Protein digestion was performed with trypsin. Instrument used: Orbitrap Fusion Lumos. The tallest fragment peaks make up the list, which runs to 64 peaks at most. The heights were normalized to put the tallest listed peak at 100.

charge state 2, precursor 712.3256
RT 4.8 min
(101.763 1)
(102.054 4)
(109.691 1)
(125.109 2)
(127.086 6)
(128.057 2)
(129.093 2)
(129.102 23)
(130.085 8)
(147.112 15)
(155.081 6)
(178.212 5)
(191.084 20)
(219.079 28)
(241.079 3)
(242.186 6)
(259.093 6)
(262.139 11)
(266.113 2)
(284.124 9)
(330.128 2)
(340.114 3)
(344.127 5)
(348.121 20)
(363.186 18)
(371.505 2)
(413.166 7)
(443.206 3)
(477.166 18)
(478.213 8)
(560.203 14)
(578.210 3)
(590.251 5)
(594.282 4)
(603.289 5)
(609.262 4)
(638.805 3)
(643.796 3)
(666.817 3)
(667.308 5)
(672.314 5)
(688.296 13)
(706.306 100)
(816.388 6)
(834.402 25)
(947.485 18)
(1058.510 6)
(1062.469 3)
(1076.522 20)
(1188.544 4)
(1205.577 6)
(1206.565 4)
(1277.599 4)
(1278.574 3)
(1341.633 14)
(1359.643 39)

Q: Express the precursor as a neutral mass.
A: With 1.00728 as the proton mass, (m/z − 1.00728) × 2 = 1422.637 Da.

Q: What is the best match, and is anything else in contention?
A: M(+15.99)AEELKPMDTDK [0.99]

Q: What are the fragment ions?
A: 147.112 [y(1)]; 262.139 [y(2)]; 363.186 [y(3)]; 478.213 [y(4)]; 706.306 [y(6)]; 834.402 [y(7)]; 947.485 [y(8)]; 1076.522 [y(9)]; 1205.577 [y(10)]; 603.289 [y(10)(2+)]; 638.805 [y(11)(2+)]; 219.079 [b(2)]; 348.121 [b(3)]; 477.166 [b(4)]; 590.251 [b(5)]; 129.102 [y(1)-18]; 130.085 [y(1)-17]; 688.296 [y(6)-18]; 816.388 [y(7)-18]; 1058.510 [y(9)-18]; 1188.544 [y(10)-17]; 594.282 [y(10)-18(2+)]; 155.081 [b(2)-64]; 284.124 [b(3)-64]; 413.166 [b(4)-64]; 191.084 [a(2)]; 241.079 [int(EE-18)]; 242.186 [int(LK)]; 259.093 [int(EE)]; 330.128 [int(AEE)]; 344.127 [int(PMD)]; 560.203 [int(PMDTD)]; 102.054 [imm. E]

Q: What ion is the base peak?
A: The peak at m/z 706.306 is the ion y(6), which here means the last 6 residues (PMDTDK), charge 1+.

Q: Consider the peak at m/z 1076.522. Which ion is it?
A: m/z 1076.522 is identified as y(9), representing the last 9 residues (ELKPMDTDK), charge 1+.

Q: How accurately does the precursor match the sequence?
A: Calc. m/z 712.3258, error -0.3 ppm.

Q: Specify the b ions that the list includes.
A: b2, b3, b4 and b5.